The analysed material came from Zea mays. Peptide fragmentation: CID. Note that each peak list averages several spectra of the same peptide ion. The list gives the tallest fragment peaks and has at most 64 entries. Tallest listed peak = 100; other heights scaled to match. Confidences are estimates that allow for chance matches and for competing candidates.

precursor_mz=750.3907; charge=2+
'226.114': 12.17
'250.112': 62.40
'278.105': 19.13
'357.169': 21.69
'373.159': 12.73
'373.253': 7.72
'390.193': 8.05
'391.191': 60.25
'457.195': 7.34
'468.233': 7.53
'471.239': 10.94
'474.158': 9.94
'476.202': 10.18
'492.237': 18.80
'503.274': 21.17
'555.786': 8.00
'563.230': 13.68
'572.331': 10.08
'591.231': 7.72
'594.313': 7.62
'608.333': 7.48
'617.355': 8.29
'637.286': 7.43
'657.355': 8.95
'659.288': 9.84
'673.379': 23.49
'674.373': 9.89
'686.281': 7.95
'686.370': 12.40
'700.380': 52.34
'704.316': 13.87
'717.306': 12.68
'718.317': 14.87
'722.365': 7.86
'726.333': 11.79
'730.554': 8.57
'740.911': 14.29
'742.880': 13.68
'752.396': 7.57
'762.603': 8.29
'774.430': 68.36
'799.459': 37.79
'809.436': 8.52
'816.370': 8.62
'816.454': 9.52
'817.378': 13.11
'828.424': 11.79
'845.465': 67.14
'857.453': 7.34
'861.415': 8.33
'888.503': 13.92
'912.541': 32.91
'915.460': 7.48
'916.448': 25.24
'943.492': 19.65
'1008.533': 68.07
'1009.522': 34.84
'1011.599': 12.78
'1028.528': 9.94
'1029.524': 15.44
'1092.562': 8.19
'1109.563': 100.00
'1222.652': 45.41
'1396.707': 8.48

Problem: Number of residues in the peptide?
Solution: Its length is 13 residues.

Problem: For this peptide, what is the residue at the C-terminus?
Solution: Lysine, written K.

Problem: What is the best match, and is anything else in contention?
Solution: NYITYATGLLQDK
Reliability: 99%

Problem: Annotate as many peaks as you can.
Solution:
ion	m/z
y10	1109.563
y7	774.430
y9	1008.533
y8	845.465
a2	250.112
b3	391.191
y11	1222.652
y9 M+1	1009.522
y6	673.379
int. LQD	357.169
y4	503.274
b2	278.105
b4	492.237
b6	726.333
y8-NH3	828.424
y6 M+1	674.373
b10-H2O	1092.562
y3	390.193
b5-H2O	637.286

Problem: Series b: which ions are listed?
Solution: b2, b3, b4 and b6.

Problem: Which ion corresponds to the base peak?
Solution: The ion at m/z 1109.563 is y10, corresponding to the last 10 residues (TYATGLLQDK), charge 1+.

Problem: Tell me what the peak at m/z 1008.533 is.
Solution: The ion y9 gives the peak at m/z 1008.533; it corresponds to the last 9 residues (YATGLLQDK), charge 1+.